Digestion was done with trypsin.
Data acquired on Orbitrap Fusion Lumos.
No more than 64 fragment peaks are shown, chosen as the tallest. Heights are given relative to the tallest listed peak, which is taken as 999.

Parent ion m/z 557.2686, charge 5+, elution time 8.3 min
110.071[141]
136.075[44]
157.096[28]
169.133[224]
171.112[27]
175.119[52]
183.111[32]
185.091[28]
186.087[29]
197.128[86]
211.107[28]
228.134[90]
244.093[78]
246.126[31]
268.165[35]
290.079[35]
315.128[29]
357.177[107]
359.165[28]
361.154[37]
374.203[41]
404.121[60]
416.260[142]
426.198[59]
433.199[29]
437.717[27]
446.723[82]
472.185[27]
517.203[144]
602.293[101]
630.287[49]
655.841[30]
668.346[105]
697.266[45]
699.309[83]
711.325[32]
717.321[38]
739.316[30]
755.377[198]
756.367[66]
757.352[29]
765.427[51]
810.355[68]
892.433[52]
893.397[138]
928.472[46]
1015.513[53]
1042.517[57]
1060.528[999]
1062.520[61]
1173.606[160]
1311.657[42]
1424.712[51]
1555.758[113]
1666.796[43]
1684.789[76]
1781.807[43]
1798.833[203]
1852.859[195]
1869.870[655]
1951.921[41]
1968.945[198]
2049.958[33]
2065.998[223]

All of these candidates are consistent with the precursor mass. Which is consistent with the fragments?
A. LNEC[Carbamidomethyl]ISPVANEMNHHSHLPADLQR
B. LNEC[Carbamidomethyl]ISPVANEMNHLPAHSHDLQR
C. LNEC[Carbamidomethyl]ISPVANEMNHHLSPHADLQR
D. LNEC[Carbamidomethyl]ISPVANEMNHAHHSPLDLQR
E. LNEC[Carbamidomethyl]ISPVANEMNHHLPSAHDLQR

Option B. Matched b and y ions per candidate: 16 for A, 21 for B, 16 for C, 16 for D and 17 for E.

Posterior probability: 99%
Fragment ions:
* 110.071 = imm H
* 157.096 = int(SP-CO)
* 169.133 = int(PV-CO)
* 171.112 = int(VA)
* 175.119 = y1
* 185.091 = int(SP)
* 186.087 = int(AN)
* 197.128 = int(PV)
* 211.107 = b2-NH3
* 228.134 = b2
* 244.093 = int(NE)
* 268.165 = int(PVA)
* 290.079 = int(EC[Carbamidomethyl])
* 315.128 = int(ANE)
* 357.177 = b3
* 361.154 = int(C[Carbamidomethyl]IS)
* 404.121 = int(NEC[Carbamidomethyl])
* 416.260 = y3
* 437.717 = y7-H2O++
* 446.723 = y7++
* 517.203 = b4
* 602.293 = a5
* 630.287 = b5
* 655.841 = y11++
* 668.346 = y5
* 699.309 = b6-H2O
* 717.321 = b6
* 755.377 = y6
* 892.433 = y7
* 1042.517 = y9-H2O
* 1060.528 = y9
* 1173.606 = y10
* 1424.712 = y12
* 1555.758 = y13
* 1666.796 = y14-H2O
* 1684.789 = y14
* 1781.807 = y15-NH3
* 1798.833 = y15
* 1852.859 = y16-NH3
* 1869.870 = y16
* 1951.921 = y17-NH3
* 1968.945 = y17
* 2065.998 = y18